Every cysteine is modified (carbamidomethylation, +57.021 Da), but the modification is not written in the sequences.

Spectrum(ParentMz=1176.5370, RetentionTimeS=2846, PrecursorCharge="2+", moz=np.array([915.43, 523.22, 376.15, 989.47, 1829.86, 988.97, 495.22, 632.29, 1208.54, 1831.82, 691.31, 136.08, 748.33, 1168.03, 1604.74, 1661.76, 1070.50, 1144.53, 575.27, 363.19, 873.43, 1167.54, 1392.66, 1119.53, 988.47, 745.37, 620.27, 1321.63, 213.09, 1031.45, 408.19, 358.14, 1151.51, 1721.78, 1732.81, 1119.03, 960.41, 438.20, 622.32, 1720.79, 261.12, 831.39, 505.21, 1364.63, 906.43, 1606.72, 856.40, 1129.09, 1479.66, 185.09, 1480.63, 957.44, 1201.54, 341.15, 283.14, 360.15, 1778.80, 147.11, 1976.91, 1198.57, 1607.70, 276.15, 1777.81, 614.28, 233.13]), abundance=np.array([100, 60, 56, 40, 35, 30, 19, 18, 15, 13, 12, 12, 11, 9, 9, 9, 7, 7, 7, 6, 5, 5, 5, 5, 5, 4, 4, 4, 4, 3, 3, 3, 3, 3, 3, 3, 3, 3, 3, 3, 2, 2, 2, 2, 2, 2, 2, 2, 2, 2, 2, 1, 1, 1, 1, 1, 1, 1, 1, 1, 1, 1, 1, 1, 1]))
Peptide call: DPYFPAGPDALGYDQLGPDSEK, probability 0.99
Theoretical neutral mass: 2351.0594 Da | Explained intensity: 95% | Bond coverage: 19 of 21 | Observed mass: 2351.059 Da
Peaks accounted for:
y18++: 915.43
b4: 523.22
b3: 376.15
y19++ isotope: 989.47
y18: 1829.86
y19++: 988.97
a4: 495.22
y6: 632.29
y11: 1208.54
b6: 691.31
immonium Y: 136.08
b7: 748.33
parent-NH3++: 1168.03
y15: 1604.74
y16: 1661.76
y20++: 1070.50
b11: 1144.53
y5: 575.27
y3: 363.19
y8: 873.43
parent-H2O++: 1167.54
y13: 1392.66
y21++ isotope: 1119.53
y9: 988.47
y7: 745.37
b5: 620.27
y12: 1321.63
b2: 213.09
b10: 1031.45
int. PYF: 408.19
b3-H2O: 358.14
y10: 1151.51
y17: 1732.81
y21++: 1119.03
b9: 960.41
int. PAGPD: 438.20
b16: 1720.79
int. PY: 261.12
y16++: 831.39
b4-H2O: 505.21
b13: 1364.63
y18-H2O++: 906.43
y8-NH3: 856.40
b14: 1479.66
a2: 185.09
b12: 1201.54
int. AGPD: 341.15
b17 isotope: 1778.80
y1: 147.11
y19: 1976.91
b15: 1607.70
y2: 276.15
b17: 1777.81
y6-H2O: 614.28
int. PY-CO: 233.13

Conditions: Experimental condition: run type: standard. Ions fragmented via HCD. The peptides are synthetic standards.